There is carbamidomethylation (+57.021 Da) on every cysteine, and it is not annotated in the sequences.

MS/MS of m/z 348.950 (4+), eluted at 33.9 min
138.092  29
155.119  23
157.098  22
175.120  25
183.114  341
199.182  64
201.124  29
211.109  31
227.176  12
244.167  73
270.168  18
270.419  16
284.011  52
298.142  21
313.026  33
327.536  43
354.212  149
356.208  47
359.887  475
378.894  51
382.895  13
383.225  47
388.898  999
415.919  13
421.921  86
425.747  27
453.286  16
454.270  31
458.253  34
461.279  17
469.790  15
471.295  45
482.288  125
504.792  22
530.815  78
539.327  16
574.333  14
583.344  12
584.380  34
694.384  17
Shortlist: {"EVSPLRPRPWR": 0.90}
Share of listed intensity explained: 65%
Bond coverage: 7 of 10
From protein: rRNA methyltransferase 1, mitochondrial (MRM1, Q6IN84)
Residues: 122-132
Species: Homo sapiens
Precursor neutral mass: 1391.771 Da
Peak annotations: 175.120 y1; 201.124 a2; 211.109 b2-H2O; 270.168 y8^4; 270.419 y8^4 M+1; 298.142 b3-H2O; 327.536 y7^3; 356.208 y5^2; 359.887 y8^3; 388.898 y9^3; 421.921 y10^3; 425.747 y6-NH3^2; 458.253 y3; 482.288 y7-NH3^2; 530.815 y8-NH3^2; 539.327 y8^2; 574.333 y9-NH3^2; 694.384 y5-NH3

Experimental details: Sample: Homo sapiens. Fragmentation was carried out by HCD.